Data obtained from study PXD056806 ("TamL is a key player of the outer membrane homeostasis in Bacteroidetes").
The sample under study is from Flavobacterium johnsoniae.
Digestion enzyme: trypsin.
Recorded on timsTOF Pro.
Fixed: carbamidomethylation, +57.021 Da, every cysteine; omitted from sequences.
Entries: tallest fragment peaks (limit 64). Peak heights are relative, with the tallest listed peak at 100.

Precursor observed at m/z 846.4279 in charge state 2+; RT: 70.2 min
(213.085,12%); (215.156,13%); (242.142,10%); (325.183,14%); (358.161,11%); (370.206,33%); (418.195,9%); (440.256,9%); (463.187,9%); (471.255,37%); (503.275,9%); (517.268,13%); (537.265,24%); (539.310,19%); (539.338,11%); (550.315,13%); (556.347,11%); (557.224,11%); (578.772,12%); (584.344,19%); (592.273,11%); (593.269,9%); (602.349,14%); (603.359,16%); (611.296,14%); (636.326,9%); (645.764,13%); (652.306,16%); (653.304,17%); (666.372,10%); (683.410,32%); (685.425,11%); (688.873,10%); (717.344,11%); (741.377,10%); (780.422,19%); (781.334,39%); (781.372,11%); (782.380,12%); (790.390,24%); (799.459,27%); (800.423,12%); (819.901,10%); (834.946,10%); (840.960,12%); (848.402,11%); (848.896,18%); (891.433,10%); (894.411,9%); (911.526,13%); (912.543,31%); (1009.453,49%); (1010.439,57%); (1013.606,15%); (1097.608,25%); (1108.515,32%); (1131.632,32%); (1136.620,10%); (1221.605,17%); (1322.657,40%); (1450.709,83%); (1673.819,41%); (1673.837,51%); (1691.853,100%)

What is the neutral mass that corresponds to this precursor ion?
1690.841 Da, obtained as 2 × (m/z − 1.00728).

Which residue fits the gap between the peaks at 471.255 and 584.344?
Gap 113.089: leucine or isoleucine (L/I), residue mass 113.084.

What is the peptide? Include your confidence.
LQQTLVDIEDNFEK
Match confidence: 99%

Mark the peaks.
* 358.161 = internal DIE
* 370.206 = b3
* 471.255 = b4
* 537.265 = y4
* 556.347 = a5
* 584.344 = b5
* 611.296 = y10++
* 652.306 = y5
* 653.304 = y11-NH3++
* 666.372 = b6-NH3
* 683.410 = b6
* 717.344 = y12-NH3++
* 780.422 = b7-H2O
* 781.334 = y6
* 781.372 = y13-NH3++
* 894.411 = y7
* 911.526 = b8
* 1009.453 = y8
* 1108.515 = y9
* 1221.605 = y10
* 1322.657 = y11
* 1450.709 = y12
* 1691.853 = precursor

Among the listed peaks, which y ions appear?
y4, y5, y6, y7, y8, y9, y10, y11 and y12.

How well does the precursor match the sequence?
The calculated m/z is 846.4280, so the error is -0.1 ppm.

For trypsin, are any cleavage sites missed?
No missed cleavages.